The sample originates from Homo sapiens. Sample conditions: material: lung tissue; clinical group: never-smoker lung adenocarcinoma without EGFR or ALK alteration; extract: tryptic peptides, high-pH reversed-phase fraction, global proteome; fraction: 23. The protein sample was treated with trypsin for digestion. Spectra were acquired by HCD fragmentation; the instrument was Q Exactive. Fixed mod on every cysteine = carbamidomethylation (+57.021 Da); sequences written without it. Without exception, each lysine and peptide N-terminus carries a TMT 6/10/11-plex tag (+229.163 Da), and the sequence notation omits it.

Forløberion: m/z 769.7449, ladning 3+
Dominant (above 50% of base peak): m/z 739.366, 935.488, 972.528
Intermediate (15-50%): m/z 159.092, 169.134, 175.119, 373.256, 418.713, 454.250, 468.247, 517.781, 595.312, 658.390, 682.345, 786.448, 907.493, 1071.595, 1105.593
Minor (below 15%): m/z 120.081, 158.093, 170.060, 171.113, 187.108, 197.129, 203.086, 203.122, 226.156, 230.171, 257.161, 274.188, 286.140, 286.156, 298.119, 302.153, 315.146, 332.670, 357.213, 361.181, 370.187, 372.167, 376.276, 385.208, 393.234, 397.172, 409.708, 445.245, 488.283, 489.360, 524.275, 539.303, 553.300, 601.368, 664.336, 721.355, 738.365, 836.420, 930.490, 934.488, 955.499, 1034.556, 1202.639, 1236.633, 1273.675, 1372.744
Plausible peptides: {"YMASGPVVAMVWQGLDVVR": "99%"}
Modified residues: only the fixed ones; Theoretical neutral mass: 2306.2118 Da; Error: +0.5 ppm; Protein: Nucleoside diphosphate kinase 3 (NME3, Q13232); Location: 84-102; Species: Homo sapiens
Fragment assignments:
b5 739.366
b7 935.488
y8 972.528
y6 658.390
y3 373.256
y1 175.119
y9 1071.595
b3 595.312
b9 1105.593
a7 907.493
immonium W 159.092
y7 786.448
b4 682.345
int(PV-CO) 169.134
b8 1034.556
b2 524.275
b5-H2O 721.355
y10 1202.639
whole tag 230.171
y11 1273.675
y4 488.283
b1 393.234
int(GLD) 286.140
b10 1236.633
y2-NH3 257.161
y2 274.188
b4-H2O 664.336
int(WQ) 315.146
int(VA) 171.113
int(MA) 203.086
b6 836.420
y5 601.368
y8-NH3 955.499
int(GLDV) 385.208
y1-NH3 158.093
y12 1372.744
int(WQG) 372.167
int(VW) 286.156
int(PV) 197.129
int(VAM) 302.153